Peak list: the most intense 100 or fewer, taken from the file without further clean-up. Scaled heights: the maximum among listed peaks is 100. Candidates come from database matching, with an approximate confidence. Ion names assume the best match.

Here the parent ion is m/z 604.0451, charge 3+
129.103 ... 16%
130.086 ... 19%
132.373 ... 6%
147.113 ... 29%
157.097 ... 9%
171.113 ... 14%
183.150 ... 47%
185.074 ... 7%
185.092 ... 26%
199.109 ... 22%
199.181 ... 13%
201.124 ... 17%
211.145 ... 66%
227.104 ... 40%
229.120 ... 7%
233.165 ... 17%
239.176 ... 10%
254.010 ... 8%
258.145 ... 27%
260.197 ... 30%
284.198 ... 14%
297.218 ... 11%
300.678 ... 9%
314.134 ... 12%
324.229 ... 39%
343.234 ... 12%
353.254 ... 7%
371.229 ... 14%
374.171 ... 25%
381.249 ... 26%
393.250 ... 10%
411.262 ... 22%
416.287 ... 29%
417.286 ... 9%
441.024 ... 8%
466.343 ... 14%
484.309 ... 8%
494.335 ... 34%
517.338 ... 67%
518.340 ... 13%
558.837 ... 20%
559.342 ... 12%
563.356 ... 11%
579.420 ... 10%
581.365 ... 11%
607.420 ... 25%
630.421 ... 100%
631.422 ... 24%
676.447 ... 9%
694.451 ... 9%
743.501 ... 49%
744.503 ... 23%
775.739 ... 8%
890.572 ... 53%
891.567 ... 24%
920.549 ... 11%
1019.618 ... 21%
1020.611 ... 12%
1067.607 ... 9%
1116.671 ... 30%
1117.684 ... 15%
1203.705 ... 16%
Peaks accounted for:
147.113 y1
260.197 y2
416.287 y4
517.338 y5
630.421 y6
743.501 y7
890.572 y8
1019.618 y9
1116.671 y10
558.837 y10(2+)
1203.705 y11
171.113 b2
284.198 b3
381.249 b4
494.335 b5
607.420 b6
694.451 b7
920.549 b9
1067.607 b10
129.103 y1-H2O
130.086 y1-NH3
676.447 b7-H2O
353.254 a4
466.343 a5
579.420 a6
157.097 internal-GV
183.150 internal-LP-CO
185.092 internal-SP
199.109 internal-PE-CO
201.124 internal-LS
211.145 internal-LP
227.104 internal-PE
258.145 internal-TGV
314.134 internal-SPE
324.229 internal-LPL
371.229 internal-LTGV
374.171 internal-PEF
411.262 internal-PLLS
417.286 y4 isotope
518.340 y5 isotope
559.342 y10(2+) isotope
631.422 y6 isotope
744.503 y7 isotope
Proposed peptide: LGLPLLSPEFLLTGVLK [0.99]
Modified residues: none
Theoretical neutral mass: 1809.1016 Da
Share of listed intensity explained: 84%
Protein: Mediator of DNA damage checkpoint protein 1 (Mdc1, Q5PSV9)
Location: 1673-1689
Protein's organism: Mus musculus
Precursor neutral mass: 1809.113 Da

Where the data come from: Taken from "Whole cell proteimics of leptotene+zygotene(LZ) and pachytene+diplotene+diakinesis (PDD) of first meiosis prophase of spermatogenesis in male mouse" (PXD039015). Organism: Mus musculus. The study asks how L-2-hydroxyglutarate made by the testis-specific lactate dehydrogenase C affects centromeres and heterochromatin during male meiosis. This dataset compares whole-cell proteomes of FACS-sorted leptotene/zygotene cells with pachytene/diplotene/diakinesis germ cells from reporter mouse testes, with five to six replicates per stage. The proteins were cleaved with trypsin. Acquisition details: instrument Q Exactive Plus, fragmentation HCD.